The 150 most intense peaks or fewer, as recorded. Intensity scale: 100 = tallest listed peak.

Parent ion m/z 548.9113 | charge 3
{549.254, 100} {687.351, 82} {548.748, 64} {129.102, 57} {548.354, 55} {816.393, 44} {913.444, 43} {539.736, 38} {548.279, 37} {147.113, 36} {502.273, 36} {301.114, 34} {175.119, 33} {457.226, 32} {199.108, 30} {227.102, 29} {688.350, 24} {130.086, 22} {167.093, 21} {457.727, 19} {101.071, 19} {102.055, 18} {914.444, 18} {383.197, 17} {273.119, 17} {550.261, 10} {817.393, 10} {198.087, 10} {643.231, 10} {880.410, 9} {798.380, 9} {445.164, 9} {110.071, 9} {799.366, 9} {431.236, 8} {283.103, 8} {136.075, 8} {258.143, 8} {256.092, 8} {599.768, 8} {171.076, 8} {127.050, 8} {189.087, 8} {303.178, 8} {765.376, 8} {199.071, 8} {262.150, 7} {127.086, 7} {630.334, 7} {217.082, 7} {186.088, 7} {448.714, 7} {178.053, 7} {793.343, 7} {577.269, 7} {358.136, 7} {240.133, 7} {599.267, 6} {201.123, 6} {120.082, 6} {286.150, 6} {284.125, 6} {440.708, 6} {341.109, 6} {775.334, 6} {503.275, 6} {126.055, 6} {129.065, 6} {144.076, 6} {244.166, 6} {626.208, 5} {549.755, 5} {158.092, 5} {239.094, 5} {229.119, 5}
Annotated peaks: 175.119: y1, 303.178: y2, 431.236: y3, 502.273: y4, 630.334: y5, 687.351: y6, 816.393: y7, 913.444: y8, 457.226: y8(2+), 301.114: b2, 358.136: b3, 445.164: b4, 158.092: y1-NH3, 286.150: y2-NH3, 798.380: y7-H2O, 799.366: y7-NH3, 448.714: y8-NH3(2+), 283.103: b2-H2O, 341.109: b3-NH3, 643.231: b6-H2O, 144.076: a1, 273.119: a2, 186.088: internal GQ, 189.087: internal SE-CO, 199.071: internal SE-H2O, 199.108: internal PE-CO, 217.082: internal SE, 227.102: internal PE, 284.125: internal PEG, 101.071: imm Q, 102.055: imm E, 457.727: y8(2+) iso1, 503.275: y4 iso1, 688.350: y6 iso1, 817.393: y7 iso1, 914.444: y8 iso1
Proposed peptide: [Carbamidomethyl]-NEGSESAPEGQAQQR (moderate, 65%); else NE[Carbamidomethyl]GSESAPEGQAQQR (very low, 5%)
Localization is not certain.

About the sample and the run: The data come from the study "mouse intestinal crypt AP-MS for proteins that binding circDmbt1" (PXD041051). The biological material was derived from Mus musculus. Sample conditions: material: intestinal crypt protein extract; treatment: control RNA probe pull-down; extract: biotin RNA probe pull-down eluate. Digestion enzyme: trypsin. The measurements used Q Exactive as the mass spectrometer and HCD for fragmentation.